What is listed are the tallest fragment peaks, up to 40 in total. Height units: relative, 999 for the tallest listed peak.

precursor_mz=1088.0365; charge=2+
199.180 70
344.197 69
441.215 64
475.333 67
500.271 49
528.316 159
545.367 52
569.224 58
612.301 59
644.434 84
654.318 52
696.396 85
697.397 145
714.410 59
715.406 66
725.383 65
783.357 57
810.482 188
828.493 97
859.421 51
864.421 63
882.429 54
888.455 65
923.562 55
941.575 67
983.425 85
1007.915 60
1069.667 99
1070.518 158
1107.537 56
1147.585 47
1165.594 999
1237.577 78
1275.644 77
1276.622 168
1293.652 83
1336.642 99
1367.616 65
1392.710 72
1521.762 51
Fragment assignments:
344.197: b3-H2O
441.215: y3
569.224: internal-FYEE
612.301: internal-PGTINE
654.318: b5
783.357: b6
864.421: b7-H2O
882.429: b7
1107.537: b9
1147.585: y10-H2O
1165.594: y10
1275.644: y11-H2O
1276.622: y11-NH3
1293.652: y11
1392.710: y12
1521.762: y13
Best match: LTFYEEVQPGTINEIYMK [0.90]
Modified residues: none | Formula: C100H151N21O31S | Bond coverage: 6 of 17 | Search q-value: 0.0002

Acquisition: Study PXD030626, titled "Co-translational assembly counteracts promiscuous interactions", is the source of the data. In terms of species, the sample is from Saccharomyces cerevisiae. The sample: material: affinity pull-down eluate. The peptides come from proteins digested with trypsin. Measurements were performed with Orbitrap Fusion Lumos as the instrument. Fragment m/z values are singly charged equivalents where a charge could be assigned, and as recorded otherwise.